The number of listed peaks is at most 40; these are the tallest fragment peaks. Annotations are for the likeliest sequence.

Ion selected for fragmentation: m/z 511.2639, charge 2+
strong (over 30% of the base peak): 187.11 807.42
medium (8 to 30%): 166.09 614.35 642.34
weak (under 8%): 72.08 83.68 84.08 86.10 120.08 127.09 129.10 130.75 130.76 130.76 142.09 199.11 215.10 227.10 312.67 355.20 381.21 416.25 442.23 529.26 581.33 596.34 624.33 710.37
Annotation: y1+ +F 166.09, y5+ 581.33, y6+ +E 710.37, y7+ +P 807.42, b2+ +DV 215.10, a2+ 187.11, int(PE-CO) 199.11, int(PE) 227.10, int(PEK) 355.20, int(KSSL) 416.25, int(PEKS) 442.23, int(PEKSS) 529.26, int(PEKSSL) 642.34, V immonium 72.08, K-NH3 immonium 84.08, L/I immonium 86.10, F immonium 120.08
Candidate: DVPEKSSLF - near certain, 99%
Formula: C46H72N10O16 | Calculated mass: 1020.5128 Da | Share of listed intensity explained: 84% | Backbone bonds with an ion: 4 of 8 | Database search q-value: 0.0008

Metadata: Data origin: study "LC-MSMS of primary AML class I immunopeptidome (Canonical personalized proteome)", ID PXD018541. Sample organism: Homo sapiens. Digestion enzyme: none used. Instrument | Q Exactive HF.